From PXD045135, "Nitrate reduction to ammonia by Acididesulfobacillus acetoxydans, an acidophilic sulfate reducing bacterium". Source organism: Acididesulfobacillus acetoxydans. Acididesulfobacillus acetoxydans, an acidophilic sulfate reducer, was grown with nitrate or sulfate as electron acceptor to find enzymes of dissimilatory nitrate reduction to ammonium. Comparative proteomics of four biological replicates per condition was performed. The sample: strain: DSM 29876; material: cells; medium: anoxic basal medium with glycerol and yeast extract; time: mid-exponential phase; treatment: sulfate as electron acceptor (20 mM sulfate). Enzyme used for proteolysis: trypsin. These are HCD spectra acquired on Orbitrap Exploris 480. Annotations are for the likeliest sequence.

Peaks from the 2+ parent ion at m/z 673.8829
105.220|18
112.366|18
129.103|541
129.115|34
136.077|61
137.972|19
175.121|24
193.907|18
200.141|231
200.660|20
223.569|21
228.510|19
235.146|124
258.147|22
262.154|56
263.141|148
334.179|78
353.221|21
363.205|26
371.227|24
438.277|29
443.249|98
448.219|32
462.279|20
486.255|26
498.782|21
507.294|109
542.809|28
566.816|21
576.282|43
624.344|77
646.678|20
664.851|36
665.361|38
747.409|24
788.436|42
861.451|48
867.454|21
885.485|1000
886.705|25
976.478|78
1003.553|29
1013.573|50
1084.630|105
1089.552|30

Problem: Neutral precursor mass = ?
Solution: Applying (m/z − 1.00728) × 2 yields 1345.751 Da.

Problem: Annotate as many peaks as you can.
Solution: imm R = 129.115; imm Y = 136.077; y1 = 175.121; internal AK = 200.141; a2 = 235.146; y2 = 262.154; b2 = 263.141; b3 = 334.179; internal YAK = 363.205; internal PLVQ = 438.277; y8(2+) = 443.249; y4 = 448.219; b4 = 462.279; y9-17(2+) = 498.782; y9(2+) = 507.294; y10(2+) = 542.809; y5 = 576.282; y11(2+) = 624.344; parent-17(2+) = 665.361; y7 = 788.436; y8-18 = 867.454; y8 = 885.485; y9 = 1013.573; y10 = 1084.630

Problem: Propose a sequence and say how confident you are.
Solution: VYAKPLVQGESR [very strong, 99%]